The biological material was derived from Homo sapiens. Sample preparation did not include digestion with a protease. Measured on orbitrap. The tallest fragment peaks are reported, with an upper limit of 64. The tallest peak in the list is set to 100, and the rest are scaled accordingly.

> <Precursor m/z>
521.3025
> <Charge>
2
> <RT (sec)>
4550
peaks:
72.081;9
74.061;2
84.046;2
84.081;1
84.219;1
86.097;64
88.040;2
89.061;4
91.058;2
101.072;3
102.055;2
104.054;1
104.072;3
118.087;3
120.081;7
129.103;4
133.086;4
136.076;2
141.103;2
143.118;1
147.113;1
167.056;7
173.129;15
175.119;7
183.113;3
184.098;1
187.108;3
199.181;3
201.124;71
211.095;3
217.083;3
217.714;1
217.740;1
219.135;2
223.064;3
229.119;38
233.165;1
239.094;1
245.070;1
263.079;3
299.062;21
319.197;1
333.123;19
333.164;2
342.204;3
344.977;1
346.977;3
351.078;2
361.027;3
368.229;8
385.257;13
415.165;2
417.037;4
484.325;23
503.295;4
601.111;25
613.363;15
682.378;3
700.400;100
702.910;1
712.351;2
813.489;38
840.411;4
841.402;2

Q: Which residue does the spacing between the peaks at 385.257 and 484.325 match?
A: With a residue mass of 99.068, valine (V) matches the gap of 99.068.

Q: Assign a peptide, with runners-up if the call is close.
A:
  DLISEVPLR (98%)

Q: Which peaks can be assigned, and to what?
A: 700.400 y6, 201.124 a2, 86.097 L/I immonium, 229.119 b2, 813.489 y7, 484.325 y4, 613.363 y5, 385.257 y3, 72.081 V immonium, 368.229 y3-NH3, 175.119 y1, 342.204 b3, 217.083 int SE, 88.040 a1, 102.055 E immonium, 84.046 E-H2O immonium

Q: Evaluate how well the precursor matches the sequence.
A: The error is +3.7 ppm relative to the theoretical m/z of 521.3006.

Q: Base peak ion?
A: That's y6 at m/z 700.400, in other words the last 6 residues (SEVPLR), charge 1+.

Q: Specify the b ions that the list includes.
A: b2 and b3.